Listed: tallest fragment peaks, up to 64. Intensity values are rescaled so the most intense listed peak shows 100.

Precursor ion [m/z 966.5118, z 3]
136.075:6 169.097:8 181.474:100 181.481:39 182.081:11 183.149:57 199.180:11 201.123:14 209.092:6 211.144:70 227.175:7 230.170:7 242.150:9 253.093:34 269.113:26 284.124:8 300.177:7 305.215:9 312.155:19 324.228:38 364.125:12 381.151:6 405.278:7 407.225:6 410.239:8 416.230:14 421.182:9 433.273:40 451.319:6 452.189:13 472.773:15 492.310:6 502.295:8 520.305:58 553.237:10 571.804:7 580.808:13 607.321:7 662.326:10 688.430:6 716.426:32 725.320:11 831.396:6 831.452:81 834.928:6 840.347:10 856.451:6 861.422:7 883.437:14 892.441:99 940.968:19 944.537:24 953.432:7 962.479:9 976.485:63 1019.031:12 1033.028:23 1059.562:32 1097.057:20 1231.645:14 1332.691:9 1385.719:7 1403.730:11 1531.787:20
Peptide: (tmtpro)-QSPVDIDTATAQHDPALQPLLISY (prob. 99%)
Modifications: a TMTpro tag on the N-terminus | Molecular formula: C123[13C]7H206N30[15N]2O42 | Theoretical neutral mass: 2896.5143 Da | Intensity explained: 75% | Bond coverage: 18 of 23 | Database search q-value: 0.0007 | Precursor neutral mass: 2896.514 Da | Order not fixed by the main ion series: P3-V4, T8-A9, P19-I22
Annotation:
mz,ion
892.441,b14++
831.452,b5
211.144,int. PL
976.485,b16++
520.305,b2
183.149,int. PL-CO
433.273,b1
324.228,int. PLL
253.093,int. HD
1059.562,b7
716.426,b4
269.113,y2
944.537,b6
1033.028,b17++
1531.787,b12
1097.057,b18++
312.155,int. PVD
940.968,b15++
1231.645,b9
201.123,int. IS
883.437,b14-H2O++
452.189,int. AQHD
199.180,int. LL-CO
182.081,y1
1403.730,b11
1332.691,b10
421.182,int. HDPA
242.150,int. LQ
305.215,cleaved tag
284.124,int. DPA
410.239,int. PALQ
502.295,b2-H2O
169.097,int. PA
1385.719,b11-H2O
405.278,a1
227.175,int. LL
834.928,b13++
136.075,Y immonium
688.430,a4
492.310,a2
381.151,int. QHD

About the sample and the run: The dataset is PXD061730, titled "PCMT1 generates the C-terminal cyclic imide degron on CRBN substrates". The study's record names Homo sapiens and Mus musculus. Sample details: run type: fraction series; material: hippocampus; tmt channels: wild type and Crbn knockout mice (4 each); fraction: 4. Proteins were digested with trypsin. The fragmentation method was HCD, and the measurements were made on Orbitrap Eclipse.